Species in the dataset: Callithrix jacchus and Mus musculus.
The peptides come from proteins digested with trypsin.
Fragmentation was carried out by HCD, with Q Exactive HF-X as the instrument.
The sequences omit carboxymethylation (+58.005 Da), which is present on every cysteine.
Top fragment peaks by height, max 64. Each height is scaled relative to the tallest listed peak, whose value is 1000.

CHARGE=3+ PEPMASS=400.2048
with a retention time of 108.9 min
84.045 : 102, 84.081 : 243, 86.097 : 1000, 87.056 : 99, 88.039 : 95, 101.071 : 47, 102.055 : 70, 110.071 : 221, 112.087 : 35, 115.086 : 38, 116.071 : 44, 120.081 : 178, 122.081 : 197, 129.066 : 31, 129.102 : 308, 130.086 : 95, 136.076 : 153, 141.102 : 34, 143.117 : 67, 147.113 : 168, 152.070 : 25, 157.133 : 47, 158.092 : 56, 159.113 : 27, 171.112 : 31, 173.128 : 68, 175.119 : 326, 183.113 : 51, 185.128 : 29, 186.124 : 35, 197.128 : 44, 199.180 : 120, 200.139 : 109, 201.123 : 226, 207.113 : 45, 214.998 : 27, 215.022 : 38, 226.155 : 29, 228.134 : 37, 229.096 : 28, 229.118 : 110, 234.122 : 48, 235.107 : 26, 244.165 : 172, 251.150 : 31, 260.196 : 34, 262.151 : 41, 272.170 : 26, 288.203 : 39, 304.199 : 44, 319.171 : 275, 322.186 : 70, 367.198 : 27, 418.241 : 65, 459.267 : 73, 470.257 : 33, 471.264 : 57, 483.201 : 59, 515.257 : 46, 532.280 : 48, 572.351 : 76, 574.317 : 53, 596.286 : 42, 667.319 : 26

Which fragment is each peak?
86.097 -> L/I immonium; 87.056 -> N immonium; 110.071 -> H immonium; 112.087 -> R-17 immonium; 157.133 -> a2; 158.092 -> y1-17; 175.119 -> y1; 185.128 -> b2; 262.151 -> y2; 319.171 -> y3; 322.186 -> b3; 418.241 -> y4; 483.201 -> b4; 515.257 -> y5-17; 532.280 -> y5; 596.286 -> b5; 667.319 -> b6

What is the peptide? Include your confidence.
ALHCIANVGSR
Assignment confidence: 99%

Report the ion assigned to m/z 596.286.
m/z 596.286 is identified as b5, representing the first 5 residues (ALHCI), charge 1+.

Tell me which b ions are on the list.
b2, b3, b4, b5 and b6.